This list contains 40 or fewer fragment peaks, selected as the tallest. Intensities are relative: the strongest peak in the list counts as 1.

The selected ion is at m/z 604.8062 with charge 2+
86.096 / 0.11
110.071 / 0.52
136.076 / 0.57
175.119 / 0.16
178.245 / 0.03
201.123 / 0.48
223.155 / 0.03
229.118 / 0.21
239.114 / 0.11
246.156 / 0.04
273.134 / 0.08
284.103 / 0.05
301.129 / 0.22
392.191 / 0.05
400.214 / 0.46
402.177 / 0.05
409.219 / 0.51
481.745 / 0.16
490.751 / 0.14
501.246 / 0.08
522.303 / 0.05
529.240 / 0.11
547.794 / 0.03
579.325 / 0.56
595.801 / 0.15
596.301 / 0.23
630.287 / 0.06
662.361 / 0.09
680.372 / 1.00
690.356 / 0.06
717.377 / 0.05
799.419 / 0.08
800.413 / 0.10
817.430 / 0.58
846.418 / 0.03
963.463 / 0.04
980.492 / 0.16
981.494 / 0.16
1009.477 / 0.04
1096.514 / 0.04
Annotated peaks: 175.119 -> y1 +R, 246.156 -> y2 +A, 409.219 -> y3 +Y, 522.303 -> y4 +I, 579.325 -> y5 +G, 680.372 -> y6 +T, 817.430 -> y7 +H, 980.492 -> y8 +Y, 490.751 -> y8^2+, 229.118 -> b2 +DL, 529.240 -> b4 +YH, 630.287 -> b5 +T, 963.463 -> b8 +GIY, 392.191 -> y3-NH3, 662.361 -> y6-H2O, 799.419 -> y7-H2O, 400.214 -> y7-H2O^2+, 481.745 -> y8-H2O^2+, 201.123 -> a2, 501.246 -> a4, 595.801 -> precursor-H2O^2+, 239.114 -> internal HT, 273.134 -> internal YH-CO, 301.129 -> internal YH, 402.177 -> internal YHT, 86.096 -> imm L/I, 110.071 -> imm H, 136.076 -> imm Y, 981.494 -> y8 isotope
Shortlist:
  DLYHTGIYAR, 99%
Molecular formula: C55H81N15O16 | Mass error: -0.6 ppm | Intensity explained: 91% | Species: Prevotella intermedia

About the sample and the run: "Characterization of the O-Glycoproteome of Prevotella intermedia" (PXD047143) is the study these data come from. The sample was obtained from Prevotella intermedia ATCC 25611 = DSM 20706. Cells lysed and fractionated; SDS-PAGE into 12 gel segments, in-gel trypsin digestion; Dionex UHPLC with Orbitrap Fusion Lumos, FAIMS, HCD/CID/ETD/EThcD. Experimental condition: strain: ATCC 25611. Protease: trypsin. Instrument used: Orbitrap Fusion Lumos.